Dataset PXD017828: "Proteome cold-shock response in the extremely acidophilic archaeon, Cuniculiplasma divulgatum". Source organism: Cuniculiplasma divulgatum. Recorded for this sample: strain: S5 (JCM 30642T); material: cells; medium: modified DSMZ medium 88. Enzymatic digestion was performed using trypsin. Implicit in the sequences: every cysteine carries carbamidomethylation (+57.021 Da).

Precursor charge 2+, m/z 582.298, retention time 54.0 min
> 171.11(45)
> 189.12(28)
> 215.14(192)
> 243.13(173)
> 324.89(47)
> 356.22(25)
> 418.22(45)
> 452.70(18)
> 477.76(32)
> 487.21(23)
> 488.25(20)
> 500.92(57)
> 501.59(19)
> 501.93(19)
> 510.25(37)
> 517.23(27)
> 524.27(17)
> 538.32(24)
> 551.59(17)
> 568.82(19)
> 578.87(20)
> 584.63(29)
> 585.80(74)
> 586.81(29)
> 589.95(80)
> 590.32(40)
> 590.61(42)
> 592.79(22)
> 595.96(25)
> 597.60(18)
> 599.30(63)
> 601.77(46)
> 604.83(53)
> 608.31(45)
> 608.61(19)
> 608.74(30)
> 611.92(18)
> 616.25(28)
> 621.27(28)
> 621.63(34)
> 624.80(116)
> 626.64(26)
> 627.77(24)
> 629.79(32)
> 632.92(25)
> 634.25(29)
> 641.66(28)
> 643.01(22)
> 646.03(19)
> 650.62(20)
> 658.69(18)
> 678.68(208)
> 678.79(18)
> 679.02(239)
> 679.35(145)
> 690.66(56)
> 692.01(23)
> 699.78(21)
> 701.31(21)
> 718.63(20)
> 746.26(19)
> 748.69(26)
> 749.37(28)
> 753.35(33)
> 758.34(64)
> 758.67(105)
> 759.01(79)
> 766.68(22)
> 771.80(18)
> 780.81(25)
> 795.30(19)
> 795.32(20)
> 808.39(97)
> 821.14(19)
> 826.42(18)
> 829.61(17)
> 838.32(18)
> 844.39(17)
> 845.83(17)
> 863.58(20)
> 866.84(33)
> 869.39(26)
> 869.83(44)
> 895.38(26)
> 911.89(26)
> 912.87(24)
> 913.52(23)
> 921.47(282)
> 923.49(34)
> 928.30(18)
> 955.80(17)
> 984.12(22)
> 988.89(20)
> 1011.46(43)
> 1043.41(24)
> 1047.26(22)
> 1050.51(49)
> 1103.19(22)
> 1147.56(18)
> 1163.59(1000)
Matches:
* LEIENFGVDK (prob. 0.99)
PTMs: none; Elemental formula: C52H82N12O18; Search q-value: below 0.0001; Source protein: Isoleucine--tRNA ligase (ileS, A0A1N5V1Q6); Position in protein: 108-117; Organism: Cuniculiplasma divulgatum; Stretches of unproven order: G7-K10
Peak labels: y(4) = 418.22 | y(6) +NF = 679.35 | y(7) +E = 808.39 | y(8) +I = 921.47 | y(9) +E = 1050.51 | b(2) +LE = 243.13 | b(3) +I = 356.22 | b(5) +EN = 599.30 | a(2) = 215.14 | parent = 1163.59